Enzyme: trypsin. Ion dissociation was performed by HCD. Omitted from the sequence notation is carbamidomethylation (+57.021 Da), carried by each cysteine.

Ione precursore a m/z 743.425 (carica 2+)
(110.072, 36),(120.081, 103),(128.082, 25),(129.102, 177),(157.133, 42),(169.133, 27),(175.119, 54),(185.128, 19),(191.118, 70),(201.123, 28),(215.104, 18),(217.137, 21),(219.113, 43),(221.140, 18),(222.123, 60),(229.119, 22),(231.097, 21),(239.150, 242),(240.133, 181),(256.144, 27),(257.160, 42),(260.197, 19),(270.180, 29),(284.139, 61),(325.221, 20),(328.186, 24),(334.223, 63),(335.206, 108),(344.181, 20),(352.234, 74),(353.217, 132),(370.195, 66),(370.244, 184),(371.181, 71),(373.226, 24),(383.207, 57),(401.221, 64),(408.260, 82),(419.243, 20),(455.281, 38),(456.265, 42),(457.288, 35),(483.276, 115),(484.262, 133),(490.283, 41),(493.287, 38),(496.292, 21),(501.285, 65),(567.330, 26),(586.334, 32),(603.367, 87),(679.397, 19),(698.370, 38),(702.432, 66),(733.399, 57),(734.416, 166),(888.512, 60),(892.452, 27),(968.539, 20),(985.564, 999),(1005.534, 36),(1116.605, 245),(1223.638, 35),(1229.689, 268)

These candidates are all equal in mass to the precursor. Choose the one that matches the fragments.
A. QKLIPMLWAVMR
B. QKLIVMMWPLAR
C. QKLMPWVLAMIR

Best fit: C
Totals of matched b and y ions: 6 for A, 6 for B and 14 for C.

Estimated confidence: 99%
Assigned peaks:
| m/z | ion |
|---|---|
| 985.564 | y(8) |
| 1229.689 | y(10) |
| 1116.605 | y(9) |
| 239.150 | b(2)-H2O |
| 370.244 | b(3) |
| 240.133 | b(2)-NH3 |
| 734.416 | p-H2O²⁺ |
| 484.262 | b(4)-NH3 |
| 353.217 | b(3)-NH3 |
| 483.276 | b(4)-H2O |
| 603.367 | y(5) |
| 352.234 | b(3)-H2O |
| 702.432 | y(6) |
| 501.285 | b(4) |
| 284.139 | int. PW |
| 888.512 | y(7) |
| 383.207 | int. PWV |
| 175.119 | y(1) |
| 157.133 | int. LA-CO |
| 257.160 | b(2) |
| 490.283 | y(4) |
| 493.287 | y(8)²⁺ |
| 698.370 | int. PWVLAM |
| 586.334 | y(5)-NH3 |
| 256.144 | int. PW-CO |
| 567.330 | int. PWVLA |
| 373.226 | int. KLM |
| 496.292 | int. PWVL |
| 968.539 | y(8)-NH3 |
| 419.243 | y(3) |
| 679.397 | y(11)²⁺ |
| 185.128 | int. LA |